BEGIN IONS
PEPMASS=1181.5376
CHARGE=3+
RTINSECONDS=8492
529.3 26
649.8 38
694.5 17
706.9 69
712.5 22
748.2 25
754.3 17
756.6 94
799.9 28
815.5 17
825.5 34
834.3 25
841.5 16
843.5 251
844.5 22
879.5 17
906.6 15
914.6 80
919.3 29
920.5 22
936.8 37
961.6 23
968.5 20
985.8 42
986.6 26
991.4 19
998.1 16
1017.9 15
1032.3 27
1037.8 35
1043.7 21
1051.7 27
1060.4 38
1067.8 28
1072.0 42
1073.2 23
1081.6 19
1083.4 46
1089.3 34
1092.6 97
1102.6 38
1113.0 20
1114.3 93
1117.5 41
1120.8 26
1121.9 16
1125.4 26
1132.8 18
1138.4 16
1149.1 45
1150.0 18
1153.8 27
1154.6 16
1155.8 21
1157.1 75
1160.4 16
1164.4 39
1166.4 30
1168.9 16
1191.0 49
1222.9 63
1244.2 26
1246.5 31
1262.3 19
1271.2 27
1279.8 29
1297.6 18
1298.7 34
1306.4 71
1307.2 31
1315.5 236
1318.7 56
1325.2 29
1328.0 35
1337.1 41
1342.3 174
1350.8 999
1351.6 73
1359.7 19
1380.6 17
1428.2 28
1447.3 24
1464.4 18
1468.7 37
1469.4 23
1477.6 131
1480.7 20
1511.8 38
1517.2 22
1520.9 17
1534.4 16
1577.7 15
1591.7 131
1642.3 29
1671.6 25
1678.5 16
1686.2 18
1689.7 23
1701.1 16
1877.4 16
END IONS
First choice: NHEEEM[+15.9949]RDLQNVSTGDVNVEMNAAPGVDLTEL, fairly high, 90%; alternatively NH[+15.9949]EEEMRDLQNVSTGDVNVEMNAAPGVDLTEL, very low, 5%
Modified residues: oxidation on M6
Elemental formula: C144H232N42O58S2
Backbone bonds with an ion: 10 of 31
Measured neutral mass: 3541.591 Da
Order not fixed by the main ion series: N1-E4, E5-Q10, N11-V12, S13-V19, M21-N22, P25-V27, D28-L29, T30-L32
Interpreted peaks for the leading candidate:
756.6: b12++
825.5: y8-H2O+
843.5: y8+
844.5: y8+ iso1
914.6: y9+
1092.6: b19++
1114.3: y22-H2O++
1157.1: b20++
1279.8: b22++
1298.7: b10+
1315.5: b23++
1350.8: b24++
1477.6: b27++
1511.8: b12+
1517.2: y28++
1591.7: b29++

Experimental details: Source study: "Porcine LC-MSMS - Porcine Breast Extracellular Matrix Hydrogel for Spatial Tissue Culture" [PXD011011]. The biological material was derived from Sus scrofa domesticus. Digestion enzyme: trypsin. What were the spectra measured on? LTQ Orbitrap Elite. The fragment scans are low resolution (about ±0.5 m/z).